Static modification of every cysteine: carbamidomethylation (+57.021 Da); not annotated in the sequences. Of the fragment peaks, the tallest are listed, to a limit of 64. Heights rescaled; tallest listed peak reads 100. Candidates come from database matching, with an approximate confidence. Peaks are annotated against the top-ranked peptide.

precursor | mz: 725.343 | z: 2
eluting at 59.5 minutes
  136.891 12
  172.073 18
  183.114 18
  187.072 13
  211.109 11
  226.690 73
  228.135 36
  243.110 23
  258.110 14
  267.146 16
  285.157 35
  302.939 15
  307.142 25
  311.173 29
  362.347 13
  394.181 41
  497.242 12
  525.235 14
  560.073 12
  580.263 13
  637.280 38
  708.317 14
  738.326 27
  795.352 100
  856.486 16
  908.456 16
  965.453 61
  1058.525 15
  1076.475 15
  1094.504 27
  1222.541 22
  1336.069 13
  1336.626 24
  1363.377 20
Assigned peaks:
- y2 +CK, 307.142
- y3 +S, 394.181
- y4 +W, 580.263
- y5 +G, 637.280
- y6 +T, 738.326
- y7 +G, 795.352
- y9 +GI, 965.453
- y10 +E, 1094.504
- y12 +GA, 1222.541
- b2 +IN, 228.135
- b3 +G, 285.157
- y10-H2O, 1076.475
- b2-NH3, 211.109
- b3-H2O, 267.146
- b6-NH3, 525.235
- int. NG, 172.073
- int. EG, 187.072
- int. NGA, 243.110
- int. GAE, 258.110
Suggested sequence: INGAEGIGTGWSCK, firm, 99%
Elemental formula: C61H96N18O21S
Share of listed intensity explained: 65%
Bond coverage: 10 of 13
Protein match: DNA topoisomerase 2-alpha (TOP2A, P11388)
Position in protein: 850-863
Organism: Homo sapiens
Observed mass: 1448.671 Da
Peptide ends: one end was not made by the enzyme
Residues whose order the peaks leave open: I1-N2, G6-I7, C13-K14

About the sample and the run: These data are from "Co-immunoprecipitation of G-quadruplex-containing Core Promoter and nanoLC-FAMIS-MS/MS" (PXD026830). The sample was obtained from Homo sapiens. Conditions of this sample: strain: HEK293T; material: nuclear extract; extract: pull-down with biotinylated G4-containing core promoter DNA; treatment: vehicle (DMSO). The protein sample was treated with trypsin for digestion. The spectra come from Orbitrap Exploris 480, and fragmentation was by HCD.